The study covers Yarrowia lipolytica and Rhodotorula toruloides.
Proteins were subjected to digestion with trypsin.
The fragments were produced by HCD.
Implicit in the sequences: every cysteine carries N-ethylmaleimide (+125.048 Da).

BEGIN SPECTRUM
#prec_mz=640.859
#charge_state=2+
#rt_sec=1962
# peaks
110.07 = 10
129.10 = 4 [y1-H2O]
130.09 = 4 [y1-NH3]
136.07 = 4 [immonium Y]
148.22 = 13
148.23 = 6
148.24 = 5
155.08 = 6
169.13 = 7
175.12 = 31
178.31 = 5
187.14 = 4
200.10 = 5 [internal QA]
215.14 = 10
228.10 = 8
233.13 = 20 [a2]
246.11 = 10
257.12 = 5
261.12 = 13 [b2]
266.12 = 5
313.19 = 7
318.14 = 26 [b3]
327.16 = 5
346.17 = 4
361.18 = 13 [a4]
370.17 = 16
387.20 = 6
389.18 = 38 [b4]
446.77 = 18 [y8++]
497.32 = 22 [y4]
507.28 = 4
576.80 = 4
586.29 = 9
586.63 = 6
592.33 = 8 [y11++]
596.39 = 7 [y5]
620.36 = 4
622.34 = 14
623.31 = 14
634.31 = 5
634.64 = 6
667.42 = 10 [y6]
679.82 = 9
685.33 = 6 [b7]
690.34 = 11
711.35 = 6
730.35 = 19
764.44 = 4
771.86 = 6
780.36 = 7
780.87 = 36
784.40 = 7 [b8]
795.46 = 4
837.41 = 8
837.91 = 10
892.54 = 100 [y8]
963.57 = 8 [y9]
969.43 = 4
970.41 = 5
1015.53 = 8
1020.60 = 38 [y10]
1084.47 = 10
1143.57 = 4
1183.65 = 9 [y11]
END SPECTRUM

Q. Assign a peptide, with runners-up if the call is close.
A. PYGAPQAVPRPK [almost certain, 99%]

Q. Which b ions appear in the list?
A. b2, b3, b4, b7 and b8.